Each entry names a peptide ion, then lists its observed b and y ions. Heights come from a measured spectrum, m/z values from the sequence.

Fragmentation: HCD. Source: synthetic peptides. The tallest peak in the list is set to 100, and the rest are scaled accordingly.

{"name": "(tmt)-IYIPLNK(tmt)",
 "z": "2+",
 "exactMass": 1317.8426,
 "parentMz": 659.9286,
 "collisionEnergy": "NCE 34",
 "mz_array": [343.2543,350.7314,376.2757,490.3187,506.3176,603.4027,619.4017,700.4555,813.5396,829.5385,943.5814,976.6029],
 "intensity_array": [32,3,8,9,47,4,55,100,11,3,2,21],
 "annotation": ["b1","y4^2","y1","y2","b2","y3","b3","y4","y5","b5","b6","y6"]}

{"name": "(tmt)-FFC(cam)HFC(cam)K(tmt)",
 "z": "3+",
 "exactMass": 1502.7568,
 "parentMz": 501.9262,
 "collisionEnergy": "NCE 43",
 "mz_array": [268.6568,376.2757,377.2386,410.7205,411.2019,490.7358,524.3070,536.3064,683.3748,684.3377,820.4337,821.3966,980.4644],
 "intensity_array": [2,57,100,6,5,2,81,86,41,58,4,6,1],
 "annotation": ["y2^2","y1","b1","y4^2","b4^2","y5^2","b2","y2","y3","b3","y4","b4","y5"]}

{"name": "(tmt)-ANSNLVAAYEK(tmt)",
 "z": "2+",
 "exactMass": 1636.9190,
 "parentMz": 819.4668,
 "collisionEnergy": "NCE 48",
 "mz_array": [301.2073,376.2757,415.2502,502.2823,505.3183,616.3252,668.3817,729.4092,739.4188,810.4559,828.4777,899.5148,909.5243,970.5519],
 "intensity_array": [48,37,35,29,14,100,12,44,9,8,21,12,2,4],
 "annotation": ["b1","y1","b2","b3","y2","b4","y3","b5","y4","y5","b6","b7","y6","b8"]}

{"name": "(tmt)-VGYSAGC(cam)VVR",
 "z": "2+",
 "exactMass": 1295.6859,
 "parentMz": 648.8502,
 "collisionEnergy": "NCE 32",
 "mz_array": [175.1190,274.1874,329.2386,373.2558,386.2601,533.2864,549.3234,590.3079,636.3555,661.3450,707.3926,748.3770,764.4140,911.4404,924.4446,968.4619,1023.5131,1122.5815],
 "intensity_array": [66,5,47,4,15,1,16,8,15,9,16,22,21,14,51,100,43,31],
 "annotation": ["y1","y2","b1","y3","b2","y4","b3","y5","b4","y6","b5","y7","b6","y8","b7","y9","b8","b9"]}

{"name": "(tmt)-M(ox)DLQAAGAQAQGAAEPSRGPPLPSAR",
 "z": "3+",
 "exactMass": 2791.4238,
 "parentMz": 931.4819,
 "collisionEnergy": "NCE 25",
 "mz_array": [175.1190,377.2056,430.2408,492.2325,567.8226,605.3166,733.3752,794.4519,804.4123,875.4494,932.4709,959.4981,995.0167,1030.5353,1094.5646,1151.1066,1182.1024,1208.6200],
 "intensity_array": [2,1,1,3,7,1,1,1,1,1,100,2,2,2,2,6,1,2],
 "annotation": ["y1","b1","y4","b2","y11^2","b3","b4","y8","b5","b6","b7","y20^2","y21^2","y22^2","y23^2","y24^2","b22^2","y25^2"]}

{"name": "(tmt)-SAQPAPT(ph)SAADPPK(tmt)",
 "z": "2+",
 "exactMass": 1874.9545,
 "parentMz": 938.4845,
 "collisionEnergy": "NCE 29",
 "mz_array": [317.2022,376.2757,388.2393,473.3285,516.2979,570.3813,684.3878,685.4082,756.4453,914.5145,1192.5812,1306.5878,1360.6711],
 "intensity_array": [1,15,2,10,17,100,10,3,1,3,2,28,1],
 "annotation": ["b1","y1","b2","y2","b3","y3","b5","y4","y5","y7","y9","b11","y11"]}